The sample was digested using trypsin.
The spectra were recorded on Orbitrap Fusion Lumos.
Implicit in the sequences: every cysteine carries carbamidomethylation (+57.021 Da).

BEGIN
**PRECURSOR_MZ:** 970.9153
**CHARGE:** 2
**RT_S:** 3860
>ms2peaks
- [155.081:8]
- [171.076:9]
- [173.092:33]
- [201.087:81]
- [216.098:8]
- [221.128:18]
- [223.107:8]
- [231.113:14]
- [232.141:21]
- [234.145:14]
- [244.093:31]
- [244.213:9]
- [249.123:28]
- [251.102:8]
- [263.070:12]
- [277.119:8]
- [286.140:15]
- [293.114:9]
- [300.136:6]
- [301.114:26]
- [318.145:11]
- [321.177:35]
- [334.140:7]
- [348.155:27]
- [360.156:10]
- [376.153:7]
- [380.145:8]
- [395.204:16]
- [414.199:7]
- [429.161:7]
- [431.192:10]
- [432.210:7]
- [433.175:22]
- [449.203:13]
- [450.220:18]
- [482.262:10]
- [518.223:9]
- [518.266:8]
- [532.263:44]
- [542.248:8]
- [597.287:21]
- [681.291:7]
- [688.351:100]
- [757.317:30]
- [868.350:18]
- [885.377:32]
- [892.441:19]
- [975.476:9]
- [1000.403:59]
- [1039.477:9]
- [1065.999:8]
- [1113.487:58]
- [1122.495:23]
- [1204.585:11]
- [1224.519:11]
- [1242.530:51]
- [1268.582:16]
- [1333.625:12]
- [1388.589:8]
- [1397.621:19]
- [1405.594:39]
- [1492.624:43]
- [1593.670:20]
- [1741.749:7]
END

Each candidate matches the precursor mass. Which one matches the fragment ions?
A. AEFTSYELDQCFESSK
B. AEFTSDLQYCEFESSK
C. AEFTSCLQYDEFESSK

Option A. The number of matched b and y ions is 15 for A, 10 for B and 10 for C.

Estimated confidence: near certain
Explained peaks: y2 +SK 234.145, y3 +S 321.177, y4 +E 450.220, y5 +F 597.287, y6 +C 757.317, y7 +Q 885.377, y8 +D 1000.403, y9 +L 1113.487, y10 +E 1242.530, y11 +Y 1405.594, y12 +S 1492.624, y13 +T 1593.670, b2 +AE 201.087, b3 +F 348.155, b4 +T 449.203, y4-H2O 432.210, y7-NH3 868.350, y10-H2O 1224.519, b4-H2O 431.192, b5-H2O 518.223, b6-H2O 681.291, a2 173.092, internal DQ-CO 216.098, internal FT-CO 221.128, internal SY-CO 223.107, internal FT-H2O 231.113, internal DQ 244.093, internal FT 249.123, internal SY 251.102, internal EF 277.119, internal YE 293.114, internal SYE 380.145